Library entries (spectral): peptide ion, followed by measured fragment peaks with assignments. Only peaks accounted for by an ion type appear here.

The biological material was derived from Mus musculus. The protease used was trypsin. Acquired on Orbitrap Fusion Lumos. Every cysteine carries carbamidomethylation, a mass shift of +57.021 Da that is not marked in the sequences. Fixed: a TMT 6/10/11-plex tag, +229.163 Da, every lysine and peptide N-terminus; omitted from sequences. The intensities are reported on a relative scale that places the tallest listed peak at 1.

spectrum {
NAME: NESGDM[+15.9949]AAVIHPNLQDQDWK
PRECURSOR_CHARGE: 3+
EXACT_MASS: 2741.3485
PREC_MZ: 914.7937
m/z	Int.	Ion
230.170	1.000	tag ion
344.213	0.147	b1+
376.276	0.333	y1+
445.261	0.064	a2+
473.256	0.142	b2+
560.288	0.127	b3+
562.355	0.505	y2+
617.310	0.058	b4+
677.383	0.091	y3+
704.342	0.129	a5+
732.337	0.460	b5+
788.418	0.083	y4-NH3+
805.440	0.134	y4+
815.374	0.131	b6-CH4SO+
886.411	0.222	b7-CH4SO+
920.469	0.076	y5+
950.411	0.080	b7+
957.447	0.424	b8-CH4SO+
1021.445	0.177	b8+
1056.516	0.307	b9-CH4SO+
1120.513	0.125	b9+
1169.603	0.148	b10-CH4SO+
1233.599	0.048	b10+
1372.703	0.085	y9+
1373.708	0.129	y9+ isotope
}
Posterior probability: 99%

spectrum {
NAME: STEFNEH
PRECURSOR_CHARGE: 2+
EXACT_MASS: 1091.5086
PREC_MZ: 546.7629
m/z	Int.	Ion
120.081	0.170	imm F
156.077	1.000	y1+
226.083	0.013	internal NE-H2O
230.171	0.191	tag ion
231.098	0.020	internal TE
244.093	0.011	internal NE
262.119	0.029	internal FN
267.109	0.160	y2-H2O+
285.120	0.044	y2+
289.208	0.038	a1+
317.203	0.119	b1+
382.137	0.014	y3-NH3+
390.256	0.046	a2+
399.163	0.025	y3+
400.240	0.027	b2-H2O+
418.251	0.145	b2+
519.299	0.167	a3+
529.205	0.010	y4-NH3+
529.283	0.026	b3-H2O+
538.251	0.019	precursor-NH3++
666.367	0.160	a4+
676.352	0.012	b4-H2O+
694.362	0.323	b4+
780.410	0.130	a5+
790.394	0.021	b5-H2O+
791.383	0.015	b5-NH3+
808.405	0.357	b5+
909.452	0.119	a6+
919.435	0.010	b6-H2O+
920.423	0.016	b6-NH3+
937.448	0.080	b6+
}
Posterior probability: 95%

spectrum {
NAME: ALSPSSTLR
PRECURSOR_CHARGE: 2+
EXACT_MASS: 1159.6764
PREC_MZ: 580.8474
m/z	Int.	Ion
157.098	0.027	internal SP-CO
158.093	0.129	y1-NH3+
175.119	0.676	y1+
185.093	0.049	internal SP
187.145	0.056	internal TL-CO
215.140	0.035	internal TL
230.171	1.000	tag ion
271.177	0.104	y2-NH3+
272.125	0.029	internal SPS
273.213	0.222	a1+
288.203	0.068	y2+
301.208	0.412	b1+
373.172	0.040	internal PSST
386.297	0.089	a2+
414.292	0.263	b2+
473.329	0.061	a3+
476.283	0.027	y4+
483.314	0.098	b3-H2O+
501.324	0.501	b3+
571.841	0.083	precursor-H2O++
643.342	0.088	y6-NH3+
657.414	0.035	a5+
660.368	0.199	y6+
667.399	0.053	b5-H2O+
685.409	0.147	b5+
730.375	0.035	y7-NH3+
744.447	0.071	a6+
747.400	0.162	y7+
754.430	0.128	b6-H2O+
772.441	0.168	b6+
845.494	0.073	a7+
855.478	0.129	b7-H2O+
860.484	0.202	y8+
873.488	0.126	b7+
}
Posterior probability: 99%

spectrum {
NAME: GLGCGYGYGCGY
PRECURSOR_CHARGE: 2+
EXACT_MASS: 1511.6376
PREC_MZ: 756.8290
m/z	Int.	Ion
133.043	0.202	imm C(cam)
136.076	1.000	imm Y
182.082	0.154	y1+
221.093	0.097	y2-H2O+
230.171	0.535	tag ion
239.103	0.105	y2+
259.197	0.018	a1+
275.081	0.035	internal GCG
278.114	0.032	internal GYG
287.192	0.137	b1+
372.282	0.110	a2+
381.124	0.052	y3-H2O+
399.134	0.050	y3+
400.277	0.140	b2+
457.298	0.126	b3+
589.334	0.162	a4+
617.329	0.198	b4+
646.357	0.083	a5+
674.351	0.492	b5+
809.419	0.386	a6+
837.414	0.262	b6+
866.440	0.053	a7+
894.435	0.535	b7+
1029.503	0.153	a8+
1057.498	0.068	b8+
1114.519	0.044	b9+
}
Posterior probability: 99%